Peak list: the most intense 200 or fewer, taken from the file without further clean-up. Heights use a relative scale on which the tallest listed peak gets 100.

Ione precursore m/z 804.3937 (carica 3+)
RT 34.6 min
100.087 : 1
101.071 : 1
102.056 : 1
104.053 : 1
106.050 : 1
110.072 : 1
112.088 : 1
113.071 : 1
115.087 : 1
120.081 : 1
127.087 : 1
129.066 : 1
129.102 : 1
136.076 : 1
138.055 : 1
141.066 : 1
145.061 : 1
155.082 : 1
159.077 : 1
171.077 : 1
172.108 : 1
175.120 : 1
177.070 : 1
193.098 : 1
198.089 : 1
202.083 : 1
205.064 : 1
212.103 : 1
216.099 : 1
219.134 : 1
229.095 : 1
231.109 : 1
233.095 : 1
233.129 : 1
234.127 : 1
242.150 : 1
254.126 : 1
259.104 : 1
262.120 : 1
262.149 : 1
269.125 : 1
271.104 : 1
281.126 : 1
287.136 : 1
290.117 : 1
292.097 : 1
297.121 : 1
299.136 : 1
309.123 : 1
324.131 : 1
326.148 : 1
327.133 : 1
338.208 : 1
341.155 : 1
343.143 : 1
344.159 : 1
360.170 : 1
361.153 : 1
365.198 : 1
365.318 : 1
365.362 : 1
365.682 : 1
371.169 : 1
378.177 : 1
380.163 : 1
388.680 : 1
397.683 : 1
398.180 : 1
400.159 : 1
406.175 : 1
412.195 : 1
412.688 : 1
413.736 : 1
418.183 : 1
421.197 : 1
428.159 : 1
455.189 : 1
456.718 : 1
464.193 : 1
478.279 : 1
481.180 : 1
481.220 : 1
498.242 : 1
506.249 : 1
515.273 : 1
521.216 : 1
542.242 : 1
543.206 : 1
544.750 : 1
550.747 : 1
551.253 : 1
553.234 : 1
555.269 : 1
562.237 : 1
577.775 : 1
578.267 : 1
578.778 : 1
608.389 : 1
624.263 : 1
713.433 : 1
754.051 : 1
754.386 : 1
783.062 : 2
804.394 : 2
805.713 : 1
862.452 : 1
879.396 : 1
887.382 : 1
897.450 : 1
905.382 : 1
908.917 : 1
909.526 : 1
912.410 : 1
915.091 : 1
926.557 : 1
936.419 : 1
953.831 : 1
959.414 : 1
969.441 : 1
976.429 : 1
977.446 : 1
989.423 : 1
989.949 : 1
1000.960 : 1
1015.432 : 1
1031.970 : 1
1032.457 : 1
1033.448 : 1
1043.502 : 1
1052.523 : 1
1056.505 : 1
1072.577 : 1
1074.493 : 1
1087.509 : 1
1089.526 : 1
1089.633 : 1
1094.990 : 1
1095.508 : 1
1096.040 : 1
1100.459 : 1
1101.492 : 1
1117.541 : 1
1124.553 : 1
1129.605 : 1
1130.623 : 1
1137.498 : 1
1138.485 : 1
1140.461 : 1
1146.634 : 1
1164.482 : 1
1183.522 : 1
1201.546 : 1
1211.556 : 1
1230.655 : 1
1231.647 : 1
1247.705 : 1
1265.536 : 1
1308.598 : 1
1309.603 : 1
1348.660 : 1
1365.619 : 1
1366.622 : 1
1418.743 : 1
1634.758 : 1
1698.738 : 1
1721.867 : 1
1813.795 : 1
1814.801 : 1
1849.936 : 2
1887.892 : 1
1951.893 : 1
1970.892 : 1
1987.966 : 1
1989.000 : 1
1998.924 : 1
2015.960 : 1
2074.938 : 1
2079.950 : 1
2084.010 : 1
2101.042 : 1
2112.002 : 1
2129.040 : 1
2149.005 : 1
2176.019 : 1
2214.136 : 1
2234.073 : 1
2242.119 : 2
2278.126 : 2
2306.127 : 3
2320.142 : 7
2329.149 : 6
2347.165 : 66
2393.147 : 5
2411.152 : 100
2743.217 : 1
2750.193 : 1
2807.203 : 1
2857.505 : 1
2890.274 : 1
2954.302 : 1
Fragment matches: y(1) at 106.050 | y(2) at 219.134 | y(6) at 713.433 | y(8) at 926.557 | y(9) at 1089.633 | y(10) at 1146.634 | y(11) at 1247.705 | y(16) at 1721.867 | y(18) at 1849.936 | b(2) at 205.064 | b(3) at 292.097 | b(5) at 562.237 | b(9) at 905.382 | b(10) at 976.429 | b(11) at 1033.448 | b(12) at 1164.482 | b(13) at 1265.536 | b(17) at 1698.738 | b(19) at 1951.893 | b(20) at 2079.950 | b(22) at 2306.127 | y(8)-NH3 at 909.526 | y(9)-NH3 at 1072.577 | y(10)-NH3 at 1129.605 | y(11)-NH3 at 1230.655 | y(13)-NH3 at 1418.743 | y(19)-NH3 at 1989.000 | b(2)-CH4SO at 141.066 | b(5)-CH4SO at 498.242 | b(8)-H2O(2+) at 380.163 | b(9)-H2O at 887.382 | b(10)-NH3 at 959.414 | b(11)-H2O at 1015.432 | b(13)-CH4SO at 1201.546 | b(13)-H2O(2+) at 624.263 | b(19)-CH4SO at 1887.892 | b(20)-CH4SO at 2015.960 | b(20)-NH3(2+) at 1031.970 | b(21)-CH4SO at 2129.040 | b(21)-NH3 at 2176.019 | b(22)-CH4SO at 2242.119 | a(2) at 177.070 | a(22) at 2278.126 | precursor-CH4SO(3+) at 783.062 | precursor(3+) at 804.394 | precursor at 2411.152 | imm. Q at 101.071 | imm. M at 104.053 | imm. R-NH3 at 112.088 | imm. Y at 136.076
Candidates, best first:
1. M(+15.99)GSNRGASQAGMTGYGRPRQIIS - 0.50
2. MGSNRGASQAGM(+15.99)TGYGRPRQIIS - 0.10
Same sequence; the site is what is uncertain.
Precursor neutral mass: 2410.159 Da

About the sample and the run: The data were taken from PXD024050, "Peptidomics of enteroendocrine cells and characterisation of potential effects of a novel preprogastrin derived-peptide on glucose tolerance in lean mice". The sample was obtained from Mus musculus. The experiment did not involve protease digestion of the sample. MS used: Q Exactive.